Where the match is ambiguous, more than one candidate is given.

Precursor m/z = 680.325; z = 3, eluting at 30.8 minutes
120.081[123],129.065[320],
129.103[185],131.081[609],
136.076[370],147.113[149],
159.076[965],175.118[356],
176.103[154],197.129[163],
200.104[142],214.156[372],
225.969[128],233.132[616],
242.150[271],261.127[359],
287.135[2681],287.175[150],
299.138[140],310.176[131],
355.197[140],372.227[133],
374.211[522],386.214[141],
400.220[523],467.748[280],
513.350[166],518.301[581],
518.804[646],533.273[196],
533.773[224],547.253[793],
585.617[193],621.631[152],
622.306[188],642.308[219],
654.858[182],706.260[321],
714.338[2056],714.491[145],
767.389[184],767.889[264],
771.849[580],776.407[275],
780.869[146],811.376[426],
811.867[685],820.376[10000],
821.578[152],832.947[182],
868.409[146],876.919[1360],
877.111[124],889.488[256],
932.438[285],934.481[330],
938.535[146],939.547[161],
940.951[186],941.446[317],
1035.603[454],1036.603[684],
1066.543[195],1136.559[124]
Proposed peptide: SAQLPDGSFSDASSFRPNR (0.99)
Chemical formula: C86H131N27O31; Share of listed intensity explained: 70%; Bonds covered: 11 of 18; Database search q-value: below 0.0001; Precursor neutral mass: 2037.953 Da; Order not fixed by the main ion series: S1-A2, G7-S8, S10-D11, A12-S13, S14-R16, P17-N18
Fragment ions: F immonium = 120.081, a2 = 131.081, b2 = 159.076, y1 = 175.118, int AQ = 200.104, int QL-CO = 214.156, int QL = 242.150, b3 = 287.135, a4 = 372.227, y3 = 386.214, b4 = 400.220, y8^2+ = 467.748, y11^2+ = 642.308, y13^2+ = 714.338, y14^2+ = 771.849, y6 = 776.407, y15-H2O^2+ = 811.376, y15-NH3^2+ = 811.867, y15^2+ = 820.376, y16-NH3^2+ = 868.409, y16^2+ = 876.919, y17-NH3^2+ = 932.438, y8 = 934.481, y17^2+ = 940.951, y17^2+ isotope = 941.446, y10 = 1136.559

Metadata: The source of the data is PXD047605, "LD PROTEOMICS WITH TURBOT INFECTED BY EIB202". Sample origin: Scophthalmus maximus. Conditions of this sample: material: liver lipid droplets; time: 48 hours post-injection; treatment: PBS injection (control). Cleavage enzyme: trypsin. Setup: Q Exactive HF, HCD.